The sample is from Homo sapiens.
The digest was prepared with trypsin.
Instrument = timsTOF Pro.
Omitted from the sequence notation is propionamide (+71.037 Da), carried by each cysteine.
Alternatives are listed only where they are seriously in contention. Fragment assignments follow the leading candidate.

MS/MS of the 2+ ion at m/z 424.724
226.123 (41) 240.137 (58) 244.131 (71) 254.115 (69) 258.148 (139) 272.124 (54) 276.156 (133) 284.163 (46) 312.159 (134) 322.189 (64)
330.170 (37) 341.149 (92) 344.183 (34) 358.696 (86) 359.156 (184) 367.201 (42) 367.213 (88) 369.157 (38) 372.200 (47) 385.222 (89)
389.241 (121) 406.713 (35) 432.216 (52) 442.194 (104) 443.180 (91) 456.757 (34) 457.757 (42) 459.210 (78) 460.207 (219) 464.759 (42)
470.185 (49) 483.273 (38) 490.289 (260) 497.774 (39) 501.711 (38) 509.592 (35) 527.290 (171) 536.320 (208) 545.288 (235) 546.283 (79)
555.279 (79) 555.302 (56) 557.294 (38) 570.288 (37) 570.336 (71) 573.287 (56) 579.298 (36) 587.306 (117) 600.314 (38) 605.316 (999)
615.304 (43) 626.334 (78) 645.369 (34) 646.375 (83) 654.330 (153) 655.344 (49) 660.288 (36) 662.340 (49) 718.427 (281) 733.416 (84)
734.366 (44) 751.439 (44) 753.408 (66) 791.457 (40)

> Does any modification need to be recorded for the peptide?
No, nothing to report.

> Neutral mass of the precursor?
Result 847.433 Da; calc: (m/z − 1.00728) × 2.

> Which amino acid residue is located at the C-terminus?
K (lysine).

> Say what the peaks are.
276.156 -> y2 +EK, 389.241 -> y3 +I, 490.289 -> y4 +T, 605.316 -> y5 +D, 733.416 -> y6 +K, 367.213 -> y6++, 244.131 -> b2 +DK, 359.156 -> b3 +D, 460.207 -> b4 +T, 573.287 -> b5 +I, 258.148 -> y2-H2O, 587.306 -> y5-H2O, 358.696 -> y6-NH3++, 226.123 -> b2-H2O, 341.149 -> b3-H2O, 442.194 -> b4-H2O, 443.180 -> b4-NH3, 555.279 -> b5-H2O, 312.159 -> int(DTI-H2O), 330.170 -> int(DTI), 344.183 -> int(TIE), 459.210 -> int(DTIE)

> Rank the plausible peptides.
DKDTIEK
Certainty: confident

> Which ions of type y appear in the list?
y2, y3, y4, y5 and y6.

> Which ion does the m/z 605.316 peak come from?
The ion y5 gives the peak at m/z 605.316; it corresponds to the last 5 residues (DTIEK), charge 1+.